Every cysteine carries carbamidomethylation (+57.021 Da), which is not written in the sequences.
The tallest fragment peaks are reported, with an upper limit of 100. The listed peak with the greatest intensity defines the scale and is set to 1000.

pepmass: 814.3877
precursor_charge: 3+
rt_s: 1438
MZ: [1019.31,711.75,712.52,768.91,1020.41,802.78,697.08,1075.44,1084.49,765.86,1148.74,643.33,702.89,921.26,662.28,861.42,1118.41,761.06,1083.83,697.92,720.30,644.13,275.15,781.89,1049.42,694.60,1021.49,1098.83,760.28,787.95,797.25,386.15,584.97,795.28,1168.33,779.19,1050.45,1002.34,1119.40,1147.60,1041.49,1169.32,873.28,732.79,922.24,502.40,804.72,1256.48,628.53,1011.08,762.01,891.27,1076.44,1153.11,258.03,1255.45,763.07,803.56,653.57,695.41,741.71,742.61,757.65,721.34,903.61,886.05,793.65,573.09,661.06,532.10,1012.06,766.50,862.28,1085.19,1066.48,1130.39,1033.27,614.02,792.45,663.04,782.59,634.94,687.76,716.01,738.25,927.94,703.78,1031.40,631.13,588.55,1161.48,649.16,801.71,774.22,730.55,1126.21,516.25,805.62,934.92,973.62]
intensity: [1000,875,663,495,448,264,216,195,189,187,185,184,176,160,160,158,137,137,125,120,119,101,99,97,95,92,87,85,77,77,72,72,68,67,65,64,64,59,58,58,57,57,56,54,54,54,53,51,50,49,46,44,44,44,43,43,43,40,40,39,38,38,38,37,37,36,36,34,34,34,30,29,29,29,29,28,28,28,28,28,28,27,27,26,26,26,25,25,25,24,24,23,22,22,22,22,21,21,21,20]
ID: HHEQEMEKHHVPSDFNVNVK, probability 99%
Elemental formula: C105H157N33O33S
Theoretical neutral mass: 2440.1342 Da
From protein: Keratin, type I cytoskeletal 23 (KRT23, Q9C075)
Residues: 209-228
Organism: Homo sapiens
Observed mass: 2440.141 Da
What each peak is: 720.30 = y6+; 1118.41 = y10+; 1255.45 = y11+; 697.08 = y12++; 761.06 = y13++; 1084.49 = y18++; 768.91 = y19+++; 275.15 = b2+; 532.10 = b4+; 661.06 = b5+; 921.26 = b7+; 1049.42 = b8+; 662.28 = b10++; 711.75 = b11++; 861.42 = b14++; 694.60 = b17+++; 1098.83 = b18++; 765.86 = b19+++; 774.22 = b6-H2O+; 1031.40 = b8-H2O+; 702.89 = b11-H2O++; 1019.31 = y9+ or y17++; 1075.44 = y18-NH3++ or y18-H2O++; 721.34 = y6+ isotope; 1050.45 = b8+ isotope; 1119.40 = y10+ isotope

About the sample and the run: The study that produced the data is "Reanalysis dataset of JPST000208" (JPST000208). Sample species: Homo sapiens. Sample details: material: cultured cells; health: colorectal cancer; mixed cell lines: SW480 (non-metastatic) and SW620 (metastatic). Cleavage enzyme: trypsin. Measured on LTQ Orbitrap Velos. Fragment tolerance: 0.5 m/z.